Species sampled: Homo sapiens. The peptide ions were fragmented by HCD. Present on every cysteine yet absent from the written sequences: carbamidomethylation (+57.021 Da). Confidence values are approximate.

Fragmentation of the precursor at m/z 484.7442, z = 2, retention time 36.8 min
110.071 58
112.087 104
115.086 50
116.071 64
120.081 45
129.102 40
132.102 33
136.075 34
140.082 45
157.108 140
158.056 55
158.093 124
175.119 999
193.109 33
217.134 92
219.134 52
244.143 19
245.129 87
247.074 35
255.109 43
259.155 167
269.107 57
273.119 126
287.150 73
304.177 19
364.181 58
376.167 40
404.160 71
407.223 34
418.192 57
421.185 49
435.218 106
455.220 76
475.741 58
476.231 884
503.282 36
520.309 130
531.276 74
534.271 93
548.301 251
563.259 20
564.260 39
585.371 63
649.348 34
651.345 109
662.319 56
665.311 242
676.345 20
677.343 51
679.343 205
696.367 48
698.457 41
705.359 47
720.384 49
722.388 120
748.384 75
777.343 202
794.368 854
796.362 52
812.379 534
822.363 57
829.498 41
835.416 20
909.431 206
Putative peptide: RFMIMDR [almost certain, 99%]
Chemical formula: C41H69N13O10S2; Calculated monoisotopic mass: 967.4732 Da; Mass error: +0.7 ppm; Protein: Serine/threonine-protein kinase VRK1 (VRK1, Q99986); Organism: Homo sapiens; Neutral mass: 967.474 Da
Assignments: R-NH3 immonium (112.087), F immonium (120.081), y1-H2O (157.108), y1-NH3 (158.093), y1 (175.119), internal-MD (247.074), y2-NH3 (273.119), b2-NH3 (287.150), b2 (304.177), y3-NH3 (404.160), a3 (407.223), b3-NH3 (418.192), y3 (421.185), b3 (435.218), precursor-H2O++ (475.741), precursor-NH3++ (476.231), a4 (520.309), b4-NH3 (531.276), y4 (534.271), b4 (548.301), a5 (651.345), b5-NH3 (662.319), y5 (665.311), b5 (679.343), b6-NH3 (777.343), b6 (794.368), y6 (812.379)